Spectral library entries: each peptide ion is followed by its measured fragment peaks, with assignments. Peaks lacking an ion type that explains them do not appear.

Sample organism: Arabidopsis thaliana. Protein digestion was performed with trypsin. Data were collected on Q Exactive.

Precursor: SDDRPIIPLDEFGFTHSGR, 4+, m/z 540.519
175.0707 | 0.024 a2
175.1184 | 0.027 y1
183.1487 | 0.459 int. PI-CO
201.1234 | 0.027 int. LD-CO
203.0659 | 0.034 b2
205.0969 | 0.015 int. FG
211.1436 | 0.157 int. PI
217.0810 | 0.068 int. DE-CO
228.6190 | 0.057 y4^2
229.1172 | 0.068 int. LD
231.1120 | 0.015 int. FT-H2O
232.1399 | 0.050 y2
237.6000 | 0.017 b4^2
245.0759 | 0.130 int. DE
249.1216 | 0.026 int. FT
272.1331 | 0.033 int. DR
279.1418 | 0.040 y5^2
286.1263 | 0.102 b5^2
319.1712 | 0.198 y3
326.1700 | 0.213 int. PLD
342.6670 | 0.044 b6^2
352.6754 | 0.035 y6^2
358.1590 | 0.057 int. LDE
367.2434 | 0.030 int. RPI
381.1862 | 0.077 y7^2
392.1454 | 0.029 int. DEF
399.2119 | 0.033 b7^2
445.7151 | 0.021 y8-H2O^2
446.2026 | 0.022 y8-NH3^2
447.7354 | 0.045 b8^2
449.1644 | 0.030 int. DEFG
454.7208 | 0.149 y8^2
454.8847 | 0.247 y12^3
455.2177 | 0.329 y12^3+i
456.2298 | 0.233 y4
474.1928 | 0.143 b4
480.3268 | 0.020 int. RPII
482.2714 | 0.103 int. DRPI
510.2367 | 0.085 y9-H2O^2
519.2441 | 0.070 y9^2
557.2776 | 0.289 y5
567.7495 | 0.042 y10-H2O^2
571.2435 | 0.062 b5
576.7556 | 0.283 y10^2
602.2768 | 0.032 int. PLDEF
624.2947 | 0.028 y11-H2O^2
633.2972 | 0.197 y11^2
656.3345 | 0.375 a6
672.8164 | 0.041 y12-H2O^2
681.8240 | 0.326 y12^2
684.3293 | 1.000 b6
704.3451 | 0.142 y6
743.3591 | 0.020 y7-H2O
744.3405 | 0.023 y7-NH3
761.3668 | 0.488 y7
769.4182 | 0.415 a7
797.4129 | 0.646 b7
908.4337 | 0.323 y8
1019.4672 | 0.029 y9-H2O
1037.4768 | 0.137 y9
1134.4840 | 0.016 y10-H2O
1152.5028 | 0.300 y10
1265.5927 | 0.089 y11
How sure: firm

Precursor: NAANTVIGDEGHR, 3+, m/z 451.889
102.0552 | 0.105 immonium E
110.0716 | 0.451 immonium H
158.0926 | 0.507 a2
175.1192 | 1.000 y1
186.0874 | 0.362 b2
240.0969 | 0.130 b3-NH3
257.1261 | 0.116 b3
269.1253 | 0.101 int. ANT-H2O
286.1397 | 0.142 int. IGD
287.1343 | 0.109 int. ANT
369.1959 | 0.136 y3
392.1911 | 0.142 y7^2
540.2591 | 0.100 y10-H2O^2
670.2903 | 0.844 y6
783.3733 | 0.747 y7
882.4376 | 0.108 y8
How sure: firm

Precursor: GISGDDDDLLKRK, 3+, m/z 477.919
117.0663 | 0.014 int. SG-CO
129.1023 | 0.200 y1-H2O
130.0865 | 0.036 y1-NH3
143.1179 | 1.000 a2
145.0602 | 0.062 int. SG
147.1127 | 0.040 y1
171.1128 | 0.162 b2
201.1235 | 0.014 int. IS
260.0873 | 0.051 int. SGD
288.0825 | 0.011 int. GDD
303.2137 | 0.072 y2
344.1469 | 0.012 int. DDL
346.0890 | 0.017 int. DDD
375.1160 | 0.018 int. SGDD
386.7561 | 0.038 y6^2
431.3094 | 0.064 y3
444.2702 | 0.059 y7^2
501.7814 | 0.068 y8^2
544.3941 | 0.103 y4
550.2910 | 0.018 y9-H2O^2
559.2958 | 0.078 y9^2
579.2955 | 0.014 y10-NH3^2
587.8087 | 0.149 y10^2
622.3218 | 0.076 y11-H2O^2
622.8143 | 0.060 y11-NH3^2
631.3233 | 0.546 y11^2
657.4739 | 0.092 y5
772.5087 | 0.074 y6
887.5249 | 0.053 y7
1002.5444 | 0.038 y8
How sure: firm

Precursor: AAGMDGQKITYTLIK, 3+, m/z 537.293
115.0867 | 0.902 a2
129.1022 | 0.386 y1-H2O
130.0863 | 0.161 y1-NH3
136.0757 | 0.087 immonium Y
143.0814 | 0.482 b2
147.1127 | 0.371 y1
161.0741 | 0.084 int. GM-CO
186.0876 | 0.020 int. GQ
187.1443 | 0.020 y3^2
189.0696 | 0.069 int. GM
200.1029 | 0.163 b3
215.1385 | 0.018 int. IT
242.1853 | 0.030 y2-H2O
247.0740 | 0.020 int. MD
260.1965 | 0.284 y2
301.1129 | 0.040 int. DGQ
304.0958 | 0.083 int. GMD
373.2809 | 0.086 y3
375.1326 | 0.035 int. AGMD
432.1540 | 0.030 int. MDGQ
474.3274 | 0.115 y4
479.2506 | 0.066 int. ITYT
490.3130 | 0.034 y8^2
545.8274 | 0.017 y9-NH3^2
582.8516 | 0.173 y10^2
631.8529 | 0.019 y11-NH3^2
637.3894 | 0.123 y5
640.3658 | 0.236 y11^2
705.8894 | 0.113 y12^2
720.4278 | 0.050 y6-H2O
725.3918 | 0.056 y13-H2O^2
725.8829 | 0.059 y13-NH3^2
734.3977 | 1.000 y13^2
738.4399 | 0.297 y6
769.9156 | 0.392 y14^2
833.5110 | 0.042 y7-H2O
851.5242 | 0.272 y7
979.6172 | 0.201 y8
1164.6930 | 0.044 y10
How sure: firm